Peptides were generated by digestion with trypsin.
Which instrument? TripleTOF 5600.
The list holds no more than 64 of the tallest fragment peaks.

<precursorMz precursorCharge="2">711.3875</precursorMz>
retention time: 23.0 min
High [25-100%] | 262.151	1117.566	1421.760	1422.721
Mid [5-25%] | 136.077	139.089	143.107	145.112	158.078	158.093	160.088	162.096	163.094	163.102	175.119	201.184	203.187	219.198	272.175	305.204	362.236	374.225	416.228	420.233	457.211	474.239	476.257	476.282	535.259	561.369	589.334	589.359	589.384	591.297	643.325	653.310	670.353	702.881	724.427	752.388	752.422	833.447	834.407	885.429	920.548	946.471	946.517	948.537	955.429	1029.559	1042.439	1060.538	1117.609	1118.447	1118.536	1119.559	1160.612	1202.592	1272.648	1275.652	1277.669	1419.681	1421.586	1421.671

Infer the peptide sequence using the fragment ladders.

In neutral form, the 2+ precursor at m/z 711.3875 has a mass of 1420.760 Da.

Stepping through the y ions from the C-terminus, beginning from water plus a proton (19.018):
y1 175.119: +156.101 = R
y2 262.151: +87.032 = S
y4 474.239: +212.088 = a gap consistent with D + P
y6 670.353: +196.114 = a gap consistent with P + V
y8 946.517: +276.164 = a gap consistent with L/I + Y
From the final y ion to the whole peptide (MH+): 475.25 = a gap consistent with G + N, after taking off the terminal +304.21

Reading the b ions from the N-terminus, with a proton (1.007) as the start:
b1 362.236: +361.229 = G with the terminal +304.21
b2 476.282: +114.046 = N
b3 589.359: +113.077 = L/I
b4 752.422: +163.063 = Y
b6 948.537: +196.115 = a gap consistent with P + V
b8 1160.612: +212.075 = a gap consistent with D + P
The last b ion falls 243.15 short of MH+ minus water, which corresponds to a gap consistent with R + S

The steps fix [iTRAQ8plex]-GNLY[gap 196.115][gap 212.075]SR, where a mass stands for residues that they leave open. Mass does not tell L from I, so L stands for either.

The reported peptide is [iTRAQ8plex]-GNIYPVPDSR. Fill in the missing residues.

196.115 Da is PV, whose residues add up to 196.121.
212.075 Da is PD, whose residues add up to 212.080.
Total: 1420.762 Da calculated, 1420.760 Da from the precursor.

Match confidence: 99%
Peak annotations:
1421.76 → parent
262.15 → y2
175.12 → y1
670.35 → y6
476.28 → b2
1160.61 → b8
752.42 → b4
457.21 → y4-NH3
362.24 → b1
724.43 → a4
589.36 → b3
474.24 → y4
948.54 → b6
158.09 → y1-NH3
1060.54 → y9
702.88 → parent-NH3²⁺
920.55 → a6
946.52 → y8
136.08 → immonium Y
561.37 → a3